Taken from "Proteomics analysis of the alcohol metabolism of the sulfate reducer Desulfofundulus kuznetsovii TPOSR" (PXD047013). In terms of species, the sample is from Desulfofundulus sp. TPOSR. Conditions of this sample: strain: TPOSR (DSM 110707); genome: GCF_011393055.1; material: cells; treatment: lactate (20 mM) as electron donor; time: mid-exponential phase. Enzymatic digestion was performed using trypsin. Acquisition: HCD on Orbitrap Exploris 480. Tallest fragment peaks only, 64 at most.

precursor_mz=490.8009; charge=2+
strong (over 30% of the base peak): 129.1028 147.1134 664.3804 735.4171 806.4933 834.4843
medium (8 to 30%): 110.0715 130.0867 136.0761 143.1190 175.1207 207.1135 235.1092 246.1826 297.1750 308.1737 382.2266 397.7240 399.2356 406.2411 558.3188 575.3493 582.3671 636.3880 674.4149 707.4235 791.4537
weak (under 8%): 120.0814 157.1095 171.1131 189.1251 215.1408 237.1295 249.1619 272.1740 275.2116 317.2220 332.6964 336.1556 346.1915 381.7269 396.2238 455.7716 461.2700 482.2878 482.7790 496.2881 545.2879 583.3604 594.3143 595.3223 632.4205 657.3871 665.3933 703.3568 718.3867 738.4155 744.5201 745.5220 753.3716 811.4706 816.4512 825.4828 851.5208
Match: RIEPPAAVK
Estimated confidence: 0.99
Competing matches: -
PTMs: none | Molecular formula: C44H77N13O12 | Monoisotopic mass: 979.5815 Da | Backbone bonds with an ion: 6 of 8 | Neutral mass: 979.587 Da
Fragment assignments:
y1 +K: 147.11
y2 +V: 246.18
y3 +A: 317.22
y6 +PPA: 582.37
b3 +RIE: 399.24
b4 +P: 496.29
b5²⁺ +P: 297.18
b6 +A: 664.38
b6²⁺: 332.70
b7 +A: 735.42
b8 +V: 834.48
y1-H2O: 129.10
y1-NH3: 130.09
b7-NH3: 718.39
a6: 636.39
a7: 707.42
a8: 806.49
p-NH3²⁺: 482.29
internal-AV-CO: 143.12
internal-AV: 171.11